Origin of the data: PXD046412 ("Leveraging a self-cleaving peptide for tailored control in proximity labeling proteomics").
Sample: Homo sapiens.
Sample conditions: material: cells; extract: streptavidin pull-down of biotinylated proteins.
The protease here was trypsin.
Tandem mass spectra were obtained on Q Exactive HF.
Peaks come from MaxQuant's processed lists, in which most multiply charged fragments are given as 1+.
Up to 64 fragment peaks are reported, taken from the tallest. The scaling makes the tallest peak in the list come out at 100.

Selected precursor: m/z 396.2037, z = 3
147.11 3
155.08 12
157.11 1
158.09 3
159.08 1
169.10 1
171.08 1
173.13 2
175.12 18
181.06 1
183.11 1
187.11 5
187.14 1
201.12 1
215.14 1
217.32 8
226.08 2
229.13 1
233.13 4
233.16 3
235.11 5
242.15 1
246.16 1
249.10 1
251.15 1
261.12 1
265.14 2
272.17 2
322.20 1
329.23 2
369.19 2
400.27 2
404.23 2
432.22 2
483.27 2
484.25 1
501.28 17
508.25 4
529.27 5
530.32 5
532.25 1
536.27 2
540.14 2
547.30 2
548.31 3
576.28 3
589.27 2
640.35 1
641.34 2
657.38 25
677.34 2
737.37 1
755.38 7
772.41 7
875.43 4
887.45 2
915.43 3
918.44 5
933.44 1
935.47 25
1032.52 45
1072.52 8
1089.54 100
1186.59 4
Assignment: PGPYDRPGTAR
Conf.: 99%
Mods: none
Molecular formula: C51H79N17O16
Monoisotopic mass: 1185.5891 Da
Error: +0.2 ppm
Bonds covered: 8 of 10
Order not fixed by the main ion series: P7-T9
Peak labels:
ion	m/z
y1	175.12
y2	246.16
y5	501.28
y6	657.38
y7	772.41
y8	935.47
y9	1032.52
y10	1089.54
b2	155.08
y1-H2O	157.11
y1-NH3	158.09
y2-NH3	229.13
y5-H2O	483.27
y5-NH3	484.25
y6-NH3	640.35
y7-NH3	755.38
y8-NH3	918.44
y9-NH3++	508.25
y10-NH3	1072.52
y10-H2O++	536.27
precursor	1186.59
int GT	159.08
int PY-CO	233.13
int PY	261.12
int DRP	369.19
int PYDR	532.25